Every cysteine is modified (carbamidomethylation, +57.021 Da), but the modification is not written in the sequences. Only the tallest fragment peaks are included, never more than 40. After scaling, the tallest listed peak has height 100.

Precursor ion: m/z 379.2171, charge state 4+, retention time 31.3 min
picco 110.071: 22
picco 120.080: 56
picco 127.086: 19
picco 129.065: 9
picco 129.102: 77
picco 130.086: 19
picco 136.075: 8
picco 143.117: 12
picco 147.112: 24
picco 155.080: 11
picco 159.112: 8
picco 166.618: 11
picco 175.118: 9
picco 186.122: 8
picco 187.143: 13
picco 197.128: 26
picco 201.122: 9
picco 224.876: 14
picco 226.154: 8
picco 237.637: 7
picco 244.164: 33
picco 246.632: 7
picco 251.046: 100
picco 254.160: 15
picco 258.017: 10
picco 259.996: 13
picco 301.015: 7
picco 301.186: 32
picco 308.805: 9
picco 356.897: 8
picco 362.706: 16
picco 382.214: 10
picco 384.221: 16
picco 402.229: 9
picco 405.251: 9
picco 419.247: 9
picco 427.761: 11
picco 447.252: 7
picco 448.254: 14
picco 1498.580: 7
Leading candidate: RPQKVDLQTFGPK (99%)
Molecular formula: C68H112N20O19; Theoretical neutral mass: 1512.8413 Da; Precursor mass error: -1.3 ppm; Matched intensity: 44%; Species: Nitrospira moscoviensis; Measured neutral mass: 1512.839 Da
Marked peaks: 147.11 = y1, 244.16 = y2, 301.19 = y3, 448.25 = y4, 254.16 = b2, 382.21 = b3, 362.71 = b6^2+, 419.25 = b7^2+, 129.10 = y1-H2O, 130.09 = y1-NH3, 226.15 = y2-H2O, 120.08 = imm. F

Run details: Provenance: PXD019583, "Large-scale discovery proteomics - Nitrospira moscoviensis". The sample was taken from Nitrospira moscoviensis. Conditions of this sample: run type: fraction series; strain: M-1; genome: NZ_CP011801.1; material: cells; medium: NOB mineral salts medium with nitrite; setting: membrane bioreactor, steady state; extract: soluble protein fraction, high pH reversed-phase fractionated; fraction: high pH fraction 5. Digestion: trypsin. MS/MS acquired on Q Exactive.